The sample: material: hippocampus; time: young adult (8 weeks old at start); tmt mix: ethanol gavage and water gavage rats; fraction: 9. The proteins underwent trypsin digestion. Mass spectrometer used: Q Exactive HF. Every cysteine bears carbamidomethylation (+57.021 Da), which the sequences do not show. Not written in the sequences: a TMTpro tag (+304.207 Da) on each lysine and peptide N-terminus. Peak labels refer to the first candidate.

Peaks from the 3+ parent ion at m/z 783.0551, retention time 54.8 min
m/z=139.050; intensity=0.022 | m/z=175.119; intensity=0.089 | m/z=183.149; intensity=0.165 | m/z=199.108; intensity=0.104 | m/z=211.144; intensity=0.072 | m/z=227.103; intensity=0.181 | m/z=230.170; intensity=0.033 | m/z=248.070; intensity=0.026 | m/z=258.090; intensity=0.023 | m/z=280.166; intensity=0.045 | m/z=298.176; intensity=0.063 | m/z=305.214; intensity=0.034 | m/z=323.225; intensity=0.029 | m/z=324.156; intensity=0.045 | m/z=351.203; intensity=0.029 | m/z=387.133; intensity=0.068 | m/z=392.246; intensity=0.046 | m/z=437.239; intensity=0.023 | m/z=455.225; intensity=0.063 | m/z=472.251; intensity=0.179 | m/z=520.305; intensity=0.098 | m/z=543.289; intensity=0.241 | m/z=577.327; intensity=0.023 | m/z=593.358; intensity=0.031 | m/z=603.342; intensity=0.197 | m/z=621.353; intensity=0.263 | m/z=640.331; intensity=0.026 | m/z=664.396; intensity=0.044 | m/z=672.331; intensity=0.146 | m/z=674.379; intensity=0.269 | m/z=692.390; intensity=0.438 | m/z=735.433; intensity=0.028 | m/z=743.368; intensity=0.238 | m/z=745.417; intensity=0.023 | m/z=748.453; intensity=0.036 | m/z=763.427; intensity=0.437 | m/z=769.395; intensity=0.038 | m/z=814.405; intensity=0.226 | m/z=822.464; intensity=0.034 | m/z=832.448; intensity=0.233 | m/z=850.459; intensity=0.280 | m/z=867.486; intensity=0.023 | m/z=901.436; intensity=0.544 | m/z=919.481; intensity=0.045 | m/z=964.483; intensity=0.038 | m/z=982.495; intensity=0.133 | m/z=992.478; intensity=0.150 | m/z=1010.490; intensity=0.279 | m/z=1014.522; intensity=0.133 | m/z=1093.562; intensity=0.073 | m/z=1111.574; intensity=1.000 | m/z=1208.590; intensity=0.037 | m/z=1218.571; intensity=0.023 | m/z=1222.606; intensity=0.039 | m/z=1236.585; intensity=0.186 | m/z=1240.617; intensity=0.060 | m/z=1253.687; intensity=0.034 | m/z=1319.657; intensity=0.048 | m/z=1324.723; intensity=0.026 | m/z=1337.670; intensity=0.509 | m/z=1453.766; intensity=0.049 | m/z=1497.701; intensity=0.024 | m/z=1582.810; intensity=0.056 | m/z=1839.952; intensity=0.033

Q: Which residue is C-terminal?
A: Arginine, R.

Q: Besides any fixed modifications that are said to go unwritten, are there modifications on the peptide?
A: Modifications to report: none.

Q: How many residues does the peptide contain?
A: Residue count: 20.

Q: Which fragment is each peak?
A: 175.119 [y1]; 472.251 [y4]; 543.289 [y5]; 672.331 [y6]; 743.368 [y7]; 814.405 [y8]; 901.436 [y9]; 1014.522 [y10]; 1111.574 [y11]; 1240.617 [y12]; 1337.670 [y13]; 1497.701 [y14]; 392.246 [b1]; 520.305 [b2]; 621.353 [b3]; 692.390 [b4]; 763.427 [b5]; 850.459 [b6]; 1010.490 [b7]; 1236.585 [b9]; 455.225 [y4-NH3]; 1093.562 [y11-H2O]; 1222.606 [y12-H2O]; 1319.657 [y13-H2O]; 603.342 [b3-H2O]; 674.379 [b4-H2O]; 745.417 [b5-H2O]; 832.448 [b6-H2O]; 992.478 [b7-H2O]; 1218.571 [b9-H2O]; 593.358 [a3]; 664.396 [a4]; 735.433 [a5]; 822.464 [a6]; 982.495 [a7]; 1208.590 [a9]; 183.149 [int PL-CO]; 199.108 [int PE-CO]; 211.144 [int PL]; 227.103 [int PE]; 248.070 [int SC]; 258.090 [int CP]; 280.166 [int PLS-H2O]; 298.176 [int PLS]; 324.156 [int PEP]; 387.133 [int CPE]; 437.239 [int PEPL]; 305.214 [tag ion]

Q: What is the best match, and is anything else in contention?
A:
1) SQTAASCPEPLSAAEAPAER: almost certain, 99%